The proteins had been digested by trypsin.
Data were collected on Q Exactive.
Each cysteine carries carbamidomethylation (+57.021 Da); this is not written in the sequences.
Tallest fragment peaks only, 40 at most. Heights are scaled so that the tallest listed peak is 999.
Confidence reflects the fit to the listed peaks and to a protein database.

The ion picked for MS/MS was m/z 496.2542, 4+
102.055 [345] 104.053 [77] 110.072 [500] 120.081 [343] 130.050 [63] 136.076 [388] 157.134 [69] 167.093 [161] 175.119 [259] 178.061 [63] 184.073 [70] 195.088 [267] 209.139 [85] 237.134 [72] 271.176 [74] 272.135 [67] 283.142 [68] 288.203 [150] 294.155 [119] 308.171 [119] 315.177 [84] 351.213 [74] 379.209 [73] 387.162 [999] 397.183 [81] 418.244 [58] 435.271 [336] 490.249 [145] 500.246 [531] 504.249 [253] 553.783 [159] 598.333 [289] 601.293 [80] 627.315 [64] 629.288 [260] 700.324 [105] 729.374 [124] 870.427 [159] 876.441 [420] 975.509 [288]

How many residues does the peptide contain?
A total of 16 residues.

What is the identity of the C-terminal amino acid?
R (arginine).

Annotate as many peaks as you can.
y1 at 175.119, y2 at 288.203, y3 at 435.271, y4 at 598.333, y5 at 729.374, y6 at 876.441, y7 at 975.509, b2 at 272.135, b3 at 387.162, b4 at 500.246, b5 at 629.288, b6 at 700.324, b8 at 870.427, b9++ at 504.249, b10++ at 553.783, b11++ at 627.315, y2-NH3 at 271.176, y3-NH3 at 418.244, a5 at 601.293, GH-CO internal at 167.093, GH internal at 195.088, HV-CO internal at 209.139, HV internal at 237.134, GHV internal at 294.155, LGH internal at 308.171, ALGH internal at 379.209, immonium E at 102.055, immonium M at 104.053, immonium H at 110.072, immonium F at 120.081, immonium Y at 136.076

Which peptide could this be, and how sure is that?
RDDLEALGHVFMYFLR 0.99

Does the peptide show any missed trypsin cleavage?
The enzyme failed to cut after R1, giving a count of 1.

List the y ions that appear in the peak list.
y1, y2, y3, y4, y5, y6 and y7.